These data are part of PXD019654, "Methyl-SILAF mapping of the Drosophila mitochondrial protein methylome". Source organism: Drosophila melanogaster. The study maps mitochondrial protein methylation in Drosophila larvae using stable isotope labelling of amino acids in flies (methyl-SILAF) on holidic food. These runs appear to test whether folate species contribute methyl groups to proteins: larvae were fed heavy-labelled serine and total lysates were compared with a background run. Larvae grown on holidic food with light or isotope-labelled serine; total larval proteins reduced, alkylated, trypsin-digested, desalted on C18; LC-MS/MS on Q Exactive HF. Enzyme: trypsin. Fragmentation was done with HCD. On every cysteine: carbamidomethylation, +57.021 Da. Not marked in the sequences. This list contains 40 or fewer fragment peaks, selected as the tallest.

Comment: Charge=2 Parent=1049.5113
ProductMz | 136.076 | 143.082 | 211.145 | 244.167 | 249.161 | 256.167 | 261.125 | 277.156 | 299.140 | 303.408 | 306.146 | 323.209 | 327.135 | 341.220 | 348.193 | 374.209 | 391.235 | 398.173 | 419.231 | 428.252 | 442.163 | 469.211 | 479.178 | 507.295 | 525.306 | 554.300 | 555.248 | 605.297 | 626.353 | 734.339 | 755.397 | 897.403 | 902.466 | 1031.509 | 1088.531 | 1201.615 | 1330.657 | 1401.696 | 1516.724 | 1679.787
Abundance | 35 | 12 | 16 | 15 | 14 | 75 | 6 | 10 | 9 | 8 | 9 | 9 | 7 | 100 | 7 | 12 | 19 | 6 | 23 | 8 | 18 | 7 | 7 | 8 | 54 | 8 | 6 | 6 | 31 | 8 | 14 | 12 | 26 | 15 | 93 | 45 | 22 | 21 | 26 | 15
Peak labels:
  341.220 y3
  1088.531 y10
  256.167 b3
  525.306 y5
  1201.615 y11
  136.076 Imm-Y
  626.353 y6
  902.466 y8
  1516.724 y14
  419.231 b4
  1330.657 y12
  1401.696 y13
  391.235 a4
  442.163 YYD internal
  244.167 y2
  1679.787 y15
  1031.509 y9
  249.161 LY-CO internal
  755.397 y7
  143.082 b2
  897.403 b8
  277.156 LY internal
  299.140 YY-CO internal
  323.209 y3-H2O
  507.295 y5-H2O
  428.252 y4
  348.193 ALY internal
  327.135 YY internal
  479.178 YDAE internal
  555.248 LYYD internal
Ranked matches:
#1 AALYYDAELGEFETPSPPK | 0.99
PTMs: none | Molecular formula: C97H140N20O32 | Theoretical neutral mass: 2096.9943 Da | Mass error: +6.6 ppm | Share of listed intensity explained: 90% | Bonds covered: 16 of 18 | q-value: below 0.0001 | Stretches of unproven order: P18-K19